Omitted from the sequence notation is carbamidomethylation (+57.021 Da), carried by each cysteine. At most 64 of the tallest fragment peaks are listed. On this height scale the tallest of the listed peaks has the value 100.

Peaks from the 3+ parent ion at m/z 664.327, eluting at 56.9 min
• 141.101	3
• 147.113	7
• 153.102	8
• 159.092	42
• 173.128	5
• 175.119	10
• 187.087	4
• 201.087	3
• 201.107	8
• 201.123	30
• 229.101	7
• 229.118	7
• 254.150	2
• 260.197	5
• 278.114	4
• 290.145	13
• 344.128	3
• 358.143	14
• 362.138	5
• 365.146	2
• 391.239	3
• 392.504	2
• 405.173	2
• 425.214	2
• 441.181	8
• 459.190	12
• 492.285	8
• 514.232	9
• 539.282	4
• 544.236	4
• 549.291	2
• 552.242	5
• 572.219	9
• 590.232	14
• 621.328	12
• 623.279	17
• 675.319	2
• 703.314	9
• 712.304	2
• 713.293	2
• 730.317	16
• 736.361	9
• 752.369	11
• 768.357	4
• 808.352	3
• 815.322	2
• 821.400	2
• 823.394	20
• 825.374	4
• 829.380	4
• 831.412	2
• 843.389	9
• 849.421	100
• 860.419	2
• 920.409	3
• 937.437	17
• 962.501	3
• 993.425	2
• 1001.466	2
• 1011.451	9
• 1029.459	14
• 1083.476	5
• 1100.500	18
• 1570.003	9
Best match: EAVKENDGWIPMETMIK
Conf.: firm
Modifications: none
Molecular formula: C87H139N21O28S2
Calculated mass: 1989.9540 Da
Explained intensity: 54%
Protein's organism: Schistosoma mansoni
Residues whose order the peaks leave open: E1-A2, V3-G8
Fragment annotation:
147.11,y1
159.09,imm(W)
201.09,b2
201.11,internal-PM-CO
229.10,internal-PM
260.20,y2
344.13,internal-MET-H2O
358.14,internal-PME
362.14,internal-MET
391.24,y3
425.21,y7^2+
459.19,internal-PMET
492.29,y4
539.28,b5-H2O
590.23,internal-PMETM
621.33,y5
703.31,internal-PMETMI
752.37,y6
768.36,b7-H2O
825.37,b8-H2O
831.41,y7-H2O
843.39,b8
849.42,y7
962.50,y8
1001.47,a9
1011.45,b9-H2O
1029.46,b9

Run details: Sample source (organism): Schistosoma mansoni. Conditions of this sample: material: esophageal fragment; time: adult, 45 days after mouse infection. Proteins were digested with trypsin.